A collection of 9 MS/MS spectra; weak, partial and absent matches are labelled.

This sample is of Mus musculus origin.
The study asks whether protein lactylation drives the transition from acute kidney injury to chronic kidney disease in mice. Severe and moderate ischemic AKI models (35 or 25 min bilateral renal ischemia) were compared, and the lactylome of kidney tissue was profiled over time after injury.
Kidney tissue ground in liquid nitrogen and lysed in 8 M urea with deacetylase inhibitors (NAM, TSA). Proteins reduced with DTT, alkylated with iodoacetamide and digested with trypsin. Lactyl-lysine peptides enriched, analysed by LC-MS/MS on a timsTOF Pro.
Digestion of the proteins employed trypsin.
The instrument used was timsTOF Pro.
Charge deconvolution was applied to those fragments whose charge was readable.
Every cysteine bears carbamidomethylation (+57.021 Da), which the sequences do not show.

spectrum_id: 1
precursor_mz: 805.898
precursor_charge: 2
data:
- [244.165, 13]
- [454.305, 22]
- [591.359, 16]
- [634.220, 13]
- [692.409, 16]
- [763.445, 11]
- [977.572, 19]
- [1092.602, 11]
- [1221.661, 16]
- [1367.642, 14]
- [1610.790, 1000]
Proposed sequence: SCAAEDK[hydroxyisobutyryl]ATHPLPK [0.40]
Explained peaks: prec = 1610.790, y4 = 454.305, y8 = 977.572, y5 = 591.359, y10 = 1221.661, y6 = 692.409, b12 = 1367.642, b6 = 634.220, y2 = 244.165, y9 = 1092.602, y7 = 763.445

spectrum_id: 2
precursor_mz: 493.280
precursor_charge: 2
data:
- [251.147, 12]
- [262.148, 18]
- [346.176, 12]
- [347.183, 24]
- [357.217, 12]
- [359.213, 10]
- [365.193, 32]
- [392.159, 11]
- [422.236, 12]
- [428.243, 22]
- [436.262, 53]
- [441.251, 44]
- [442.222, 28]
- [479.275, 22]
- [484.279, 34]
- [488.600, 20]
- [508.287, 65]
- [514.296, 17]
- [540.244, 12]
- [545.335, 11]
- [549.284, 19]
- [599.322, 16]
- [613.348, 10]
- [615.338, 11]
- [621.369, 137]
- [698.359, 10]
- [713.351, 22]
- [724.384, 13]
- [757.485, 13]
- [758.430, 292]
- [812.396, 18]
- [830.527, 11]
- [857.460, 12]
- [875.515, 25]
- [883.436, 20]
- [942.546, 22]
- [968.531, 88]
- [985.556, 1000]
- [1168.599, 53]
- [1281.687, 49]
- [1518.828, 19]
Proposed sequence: no confident match

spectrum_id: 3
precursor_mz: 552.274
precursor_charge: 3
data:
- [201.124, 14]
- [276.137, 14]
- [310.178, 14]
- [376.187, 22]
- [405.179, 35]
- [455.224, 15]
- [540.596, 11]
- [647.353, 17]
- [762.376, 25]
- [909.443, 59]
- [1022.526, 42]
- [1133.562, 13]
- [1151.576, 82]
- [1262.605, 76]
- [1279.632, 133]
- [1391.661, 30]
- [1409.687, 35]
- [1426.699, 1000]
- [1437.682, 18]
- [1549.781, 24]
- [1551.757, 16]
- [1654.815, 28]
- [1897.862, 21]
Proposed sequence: DIFQEIFDK[Lactyl]HYK [0.75]
Explained peaks: y10 = 1426.699, y9 = 1279.632, y8 = 1151.576, y9-NH3 = 1262.605, y6 = 909.443, y7 = 1022.526, y10-NH3 = 1409.687, internal-FQE = 405.179, prec = 1654.815, y5 = 762.376, b3 = 376.187, y4 = 647.353, y6++ = 455.224, a2 = 201.124, y2 = 310.178, internal-FQ = 276.137, y8-H2O = 1133.562

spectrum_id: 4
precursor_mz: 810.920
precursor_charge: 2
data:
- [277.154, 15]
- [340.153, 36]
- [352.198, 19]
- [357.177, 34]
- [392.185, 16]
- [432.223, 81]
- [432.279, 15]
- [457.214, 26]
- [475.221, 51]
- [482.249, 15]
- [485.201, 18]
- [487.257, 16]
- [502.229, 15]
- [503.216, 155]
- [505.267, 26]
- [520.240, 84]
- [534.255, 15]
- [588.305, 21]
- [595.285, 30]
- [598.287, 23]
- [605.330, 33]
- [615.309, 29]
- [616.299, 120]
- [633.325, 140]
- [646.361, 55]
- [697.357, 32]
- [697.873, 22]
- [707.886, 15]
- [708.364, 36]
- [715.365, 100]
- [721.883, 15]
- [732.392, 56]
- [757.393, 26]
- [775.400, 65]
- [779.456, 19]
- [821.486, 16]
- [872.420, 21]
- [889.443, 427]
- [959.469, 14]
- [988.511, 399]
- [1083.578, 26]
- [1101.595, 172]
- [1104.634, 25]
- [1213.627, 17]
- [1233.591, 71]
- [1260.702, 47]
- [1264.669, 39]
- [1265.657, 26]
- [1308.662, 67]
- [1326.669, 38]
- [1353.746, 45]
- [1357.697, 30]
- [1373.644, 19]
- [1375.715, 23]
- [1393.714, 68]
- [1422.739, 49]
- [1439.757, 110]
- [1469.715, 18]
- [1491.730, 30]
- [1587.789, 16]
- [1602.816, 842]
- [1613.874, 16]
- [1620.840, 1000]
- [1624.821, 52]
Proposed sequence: QVEYLVNEK[hydroxyisobutyryl]HIY [0.90]
Elemental formula: C75H113N17O23
Bond coverage: 10 of 11
Peptide ends: one end was not made by the enzyme
Explained peaks: y6 = 889.443, y7 = 988.511, y8 = 1101.595, b4-NH3 = 503.216, b5 = 633.325, b5-NH3 = 616.299, b11 = 1439.757, b6-NH3 = 715.365, b4 = 520.240, y3 = 432.223, y10 = 1393.714, b10-H2O = 1308.662, y5 = 775.400, b6 = 732.392, y4 = 646.361, b11-NH3 = 1422.739, y9 = 1264.669, b10 = 1326.669, b3-NH3 = 340.153, b3 = 357.177, a5 = 605.330, y10++ = 697.357, internal-NEK[hydroxyisobutyryl]H = 595.285, b5-H2O = 615.309, internal-VEYL = 505.267, y5-H2O = 757.393, y8-H2O = 1083.578, y6-NH3 = 872.420, internal-K[hydroxyisobutyryl]H = 352.198, internal-VEY = 392.185, b4-H2O = 502.229, y2-H2O = 277.154

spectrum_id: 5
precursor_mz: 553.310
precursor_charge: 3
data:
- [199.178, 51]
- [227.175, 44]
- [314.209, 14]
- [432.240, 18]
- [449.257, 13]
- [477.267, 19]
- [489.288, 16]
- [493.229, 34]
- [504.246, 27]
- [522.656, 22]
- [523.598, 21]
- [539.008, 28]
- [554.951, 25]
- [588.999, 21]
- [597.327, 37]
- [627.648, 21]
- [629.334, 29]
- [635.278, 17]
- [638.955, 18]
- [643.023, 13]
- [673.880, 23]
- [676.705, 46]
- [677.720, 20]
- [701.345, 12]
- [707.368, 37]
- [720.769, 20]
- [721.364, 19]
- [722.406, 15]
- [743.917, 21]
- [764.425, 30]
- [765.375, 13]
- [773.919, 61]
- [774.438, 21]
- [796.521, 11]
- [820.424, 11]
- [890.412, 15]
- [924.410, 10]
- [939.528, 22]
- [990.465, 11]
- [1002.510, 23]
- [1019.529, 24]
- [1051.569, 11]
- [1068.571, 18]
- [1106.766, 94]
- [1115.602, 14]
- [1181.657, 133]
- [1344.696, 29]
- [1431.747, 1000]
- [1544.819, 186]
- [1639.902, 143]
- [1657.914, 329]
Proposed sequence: LLSYLEK[hydroxyisobutyryl]QALEHK [0.85]
Elemental formula: C76H124N18O23
Bond coverage: 7 of 12
Explained peaks: y11 = 1431.747, prec = 1657.914, y12 = 1544.819, y9 = 1181.657, a2 = 199.178, b2 = 227.175, y5 = 597.327, y11-H2O++ = 707.368, internal-SYLE = 493.229, y10 = 1344.696, y7 = 939.528, b4 = 477.267, y8 = 1068.571, b3 = 314.209, b9-NH3 = 1115.602

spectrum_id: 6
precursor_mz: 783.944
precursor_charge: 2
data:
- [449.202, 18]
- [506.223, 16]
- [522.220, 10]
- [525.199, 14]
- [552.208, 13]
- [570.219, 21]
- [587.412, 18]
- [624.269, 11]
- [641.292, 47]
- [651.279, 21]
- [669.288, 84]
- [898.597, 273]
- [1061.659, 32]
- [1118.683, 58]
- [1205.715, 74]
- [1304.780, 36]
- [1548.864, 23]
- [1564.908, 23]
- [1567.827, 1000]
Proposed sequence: FDVSGYPTIK[hydroxyisobutyryl]ILK [0.85]
Elemental formula: C75H119N15O21
Bond coverage: 6 of 12
Explained peaks: y7 = 898.597, b6 = 669.288, y10 = 1205.715, y9 = 1118.683, a6 = 641.292, y11 = 1304.780, y8 = 1061.659, b6-H2O = 651.279, b4 = 449.202, y4 = 587.412, b5 = 506.223

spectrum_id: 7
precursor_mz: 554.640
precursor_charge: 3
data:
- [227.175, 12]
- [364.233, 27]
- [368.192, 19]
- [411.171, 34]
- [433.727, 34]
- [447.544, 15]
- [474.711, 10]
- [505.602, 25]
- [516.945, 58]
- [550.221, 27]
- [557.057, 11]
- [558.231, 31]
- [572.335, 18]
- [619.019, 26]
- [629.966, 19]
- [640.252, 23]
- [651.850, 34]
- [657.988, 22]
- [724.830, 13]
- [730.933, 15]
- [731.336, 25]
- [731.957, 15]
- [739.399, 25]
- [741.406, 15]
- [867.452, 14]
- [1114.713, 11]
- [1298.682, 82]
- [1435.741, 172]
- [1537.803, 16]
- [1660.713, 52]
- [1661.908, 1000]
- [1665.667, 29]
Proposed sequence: ILHAK[hydroxyisobutyryl]FPHLSQER [0.30]
Explained peaks: prec = 1661.908, y11 = 1435.741, y10 = 1298.682, y12+++ = 516.945, y7++ = 433.727, b3 = 364.233, b9++ = 572.335, b2 = 227.175

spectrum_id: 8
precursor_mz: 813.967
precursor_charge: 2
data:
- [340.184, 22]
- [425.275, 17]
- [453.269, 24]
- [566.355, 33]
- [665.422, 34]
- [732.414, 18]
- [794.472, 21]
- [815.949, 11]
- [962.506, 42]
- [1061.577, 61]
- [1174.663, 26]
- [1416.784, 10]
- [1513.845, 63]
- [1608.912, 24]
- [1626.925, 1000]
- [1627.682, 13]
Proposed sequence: LPEILVETK[hydroxyisobutyryl]EEIK [0.85]
Elemental formula: C74H127N15O25
Bond coverage: 8 of 12
Explained peaks: prec = 1626.925, y12 = 1513.845, y8 = 1061.577, y7 = 962.506, b6 = 665.422, b5 = 566.355, y9 = 1174.663, b4 = 453.269, b3 = 340.184, b7 = 794.472, y5 = 732.414, a4 = 425.275, y11 = 1416.784

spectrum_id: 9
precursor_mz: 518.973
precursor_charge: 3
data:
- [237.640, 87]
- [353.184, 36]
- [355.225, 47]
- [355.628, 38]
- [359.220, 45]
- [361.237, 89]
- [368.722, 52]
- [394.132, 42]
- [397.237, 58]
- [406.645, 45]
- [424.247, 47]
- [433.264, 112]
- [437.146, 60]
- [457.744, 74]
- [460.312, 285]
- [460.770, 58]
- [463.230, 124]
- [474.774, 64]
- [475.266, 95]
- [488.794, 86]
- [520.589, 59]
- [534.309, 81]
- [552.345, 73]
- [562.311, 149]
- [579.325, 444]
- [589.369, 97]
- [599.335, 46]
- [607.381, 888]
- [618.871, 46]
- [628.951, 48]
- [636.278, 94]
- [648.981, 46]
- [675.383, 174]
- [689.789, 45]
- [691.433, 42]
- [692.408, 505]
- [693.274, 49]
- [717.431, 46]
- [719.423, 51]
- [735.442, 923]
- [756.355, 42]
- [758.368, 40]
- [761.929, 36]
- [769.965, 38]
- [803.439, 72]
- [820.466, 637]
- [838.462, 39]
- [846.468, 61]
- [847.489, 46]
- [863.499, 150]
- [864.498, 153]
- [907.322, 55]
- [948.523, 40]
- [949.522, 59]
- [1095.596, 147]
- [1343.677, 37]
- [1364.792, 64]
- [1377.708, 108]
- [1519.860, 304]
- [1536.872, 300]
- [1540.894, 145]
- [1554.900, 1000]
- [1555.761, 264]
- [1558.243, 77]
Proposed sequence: QTHLVLQQFVK[hydroxyisobutyryl]K [0.30] / QTHLVLQQFVKK[hydroxyisobutyryl] [0.05]
Explained peaks (best match): prec = 1554.900, y5 = 735.442, y4 = 607.381, b7 = 820.466, b6 = 692.408, b5 = 579.325, y3 = 460.312, b6-NH3 = 675.383, y6 iso1 = 864.498, y6 = 863.499, b9 = 1095.596, b4-NH3 = 463.230, y4-H2O = 589.369, y7++ = 488.794, b7-NH3 = 803.439, y6-NH3 = 846.468, b8 = 948.523